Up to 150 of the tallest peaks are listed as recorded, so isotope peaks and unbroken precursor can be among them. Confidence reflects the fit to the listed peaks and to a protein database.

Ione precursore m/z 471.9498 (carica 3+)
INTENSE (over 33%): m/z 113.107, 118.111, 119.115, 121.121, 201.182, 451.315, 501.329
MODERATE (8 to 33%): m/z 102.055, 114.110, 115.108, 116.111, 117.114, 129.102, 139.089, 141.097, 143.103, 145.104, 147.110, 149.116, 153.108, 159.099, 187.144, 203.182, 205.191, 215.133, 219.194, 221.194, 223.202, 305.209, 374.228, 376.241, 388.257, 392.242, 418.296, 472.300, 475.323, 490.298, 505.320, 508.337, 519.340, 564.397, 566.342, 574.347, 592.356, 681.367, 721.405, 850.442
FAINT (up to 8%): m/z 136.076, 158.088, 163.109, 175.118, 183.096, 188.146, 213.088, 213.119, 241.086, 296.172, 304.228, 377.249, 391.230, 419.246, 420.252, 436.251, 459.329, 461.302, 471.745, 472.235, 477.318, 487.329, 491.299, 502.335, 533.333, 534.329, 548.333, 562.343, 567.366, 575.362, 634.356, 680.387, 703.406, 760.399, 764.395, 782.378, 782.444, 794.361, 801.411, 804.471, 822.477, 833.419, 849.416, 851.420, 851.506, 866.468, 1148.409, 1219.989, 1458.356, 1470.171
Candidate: (+304.21)-SLSEEIK(+304.21)
Est. probability: 0.98
Chemical formula: C48[13C]14H108N14[15N]2O20; Precursor mass error: -4.3 ppm; Intensity explained: 43%; Bond coverage: 6 of 6; Precursor neutral mass: 1412.828 Da; Order taken from the database: none
Assignments:
- y1, 451.315
- reporter ion, 121.121
- reporter ion, 119.115
- reporter ion, 118.111
- reporter ion, 113.107
- cleaved tag, 305.209
- reporter ion, 114.110
- reporter ion, 115.108
- b1, 392.242
- reporter ion, 116.111
- reporter ion, 117.114
- b3-H2O, 574.347
- y2, 564.397
- imm E, 102.055
- b2, 505.320
- b5, 850.442
- b4, 721.405
- b3, 592.356
- y4, 822.477
- y4-H2O, 804.471

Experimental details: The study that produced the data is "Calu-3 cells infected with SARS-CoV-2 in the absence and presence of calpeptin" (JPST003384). This one is from Homo sapiens. Experimental condition: strain: Calu-3; material: cells. The proteins were cleaved with trypsin. The instrument used was TripleTOF 5600.